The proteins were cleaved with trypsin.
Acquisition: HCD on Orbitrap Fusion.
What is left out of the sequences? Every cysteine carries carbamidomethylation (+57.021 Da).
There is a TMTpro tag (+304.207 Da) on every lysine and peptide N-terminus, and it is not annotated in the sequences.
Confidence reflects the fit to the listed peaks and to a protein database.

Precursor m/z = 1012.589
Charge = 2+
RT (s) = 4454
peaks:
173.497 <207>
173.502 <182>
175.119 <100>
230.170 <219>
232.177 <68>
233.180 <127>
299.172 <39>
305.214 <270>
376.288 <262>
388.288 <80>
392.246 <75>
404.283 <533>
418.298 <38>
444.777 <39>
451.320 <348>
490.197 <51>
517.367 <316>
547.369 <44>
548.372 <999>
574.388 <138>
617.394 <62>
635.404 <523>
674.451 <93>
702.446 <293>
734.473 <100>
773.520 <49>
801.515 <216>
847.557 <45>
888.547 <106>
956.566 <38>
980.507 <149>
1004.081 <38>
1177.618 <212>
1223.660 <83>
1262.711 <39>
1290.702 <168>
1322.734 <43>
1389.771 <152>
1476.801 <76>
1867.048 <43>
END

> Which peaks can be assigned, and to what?
451.32: y1 +K
548.37: y2 +P
635.40: y3 +S
734.47: y4 +V
847.56: y5 +L
1223.66: y8 +SCE
1322.73: y9 +V
404.28: b1 +V
517.37: b2 +L
574.39: b3 +G
702.45: b4 +Q
801.52: b5 +V
888.55: b6 +S
1177.62: b8 +CE
1290.70: b9 +L
1389.77: b10 +V
1476.80: b11 +S
617.39: y3-H2O
376.29: a1
674.45: a4
773.52: a5
1262.71: a9
1004.08: prec-NH3(2+)
299.17: internal LGQ
490.20: internal SCEL
305.21: tag ion

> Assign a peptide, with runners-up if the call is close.
VLGQVSCELVSPK
Match confidence: 99%